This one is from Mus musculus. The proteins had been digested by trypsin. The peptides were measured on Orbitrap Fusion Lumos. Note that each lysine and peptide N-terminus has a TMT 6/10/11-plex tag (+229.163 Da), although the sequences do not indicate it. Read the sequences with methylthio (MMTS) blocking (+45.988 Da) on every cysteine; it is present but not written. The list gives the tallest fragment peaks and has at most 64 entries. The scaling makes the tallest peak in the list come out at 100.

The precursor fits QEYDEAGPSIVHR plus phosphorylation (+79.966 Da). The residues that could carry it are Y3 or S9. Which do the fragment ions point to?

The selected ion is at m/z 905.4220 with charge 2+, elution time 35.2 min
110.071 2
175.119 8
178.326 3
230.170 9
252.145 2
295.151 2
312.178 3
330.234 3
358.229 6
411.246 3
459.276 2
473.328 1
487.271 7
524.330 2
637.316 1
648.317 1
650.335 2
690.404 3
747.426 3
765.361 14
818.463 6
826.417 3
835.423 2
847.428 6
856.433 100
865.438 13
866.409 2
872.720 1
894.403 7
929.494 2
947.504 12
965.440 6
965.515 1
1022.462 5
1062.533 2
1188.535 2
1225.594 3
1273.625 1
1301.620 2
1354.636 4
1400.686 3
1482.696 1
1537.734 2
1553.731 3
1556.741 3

Putting the modification on S9 matches b4 at 765.361, b5 at 894.403 and b6 at 965.440; putting it on Y3 does not. The residue carrying it is S9: QEYDEAGPS[+79.9663]IVHR.

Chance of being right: 99%
Interpreted peaks: immonium H 110.07, y1 175.12, cleaved tag 230.17, y2-NH3 295.15, y2 312.18, a1 330.23, b1 358.23, y3 411.25, a2 459.28, b2 487.27, y4 524.33, b3 650.34, y6-H3PO4 690.40, y7-H3PO4 747.43, b4 765.36, y8-H3PO4 818.46, parent-H3PO4 2+ 856.43, a5 866.41, b5 894.40, y9-H3PO4 947.50, b6 965.44, b7 1022.46, y10-H3PO4 1062.53, b9-H3PO4 1188.54, y11-H3PO4 1225.59, b10-H3PO4 1301.62, y12-H3PO4 1354.64, b11-H3PO4 1400.69, b12-H3PO4 1537.73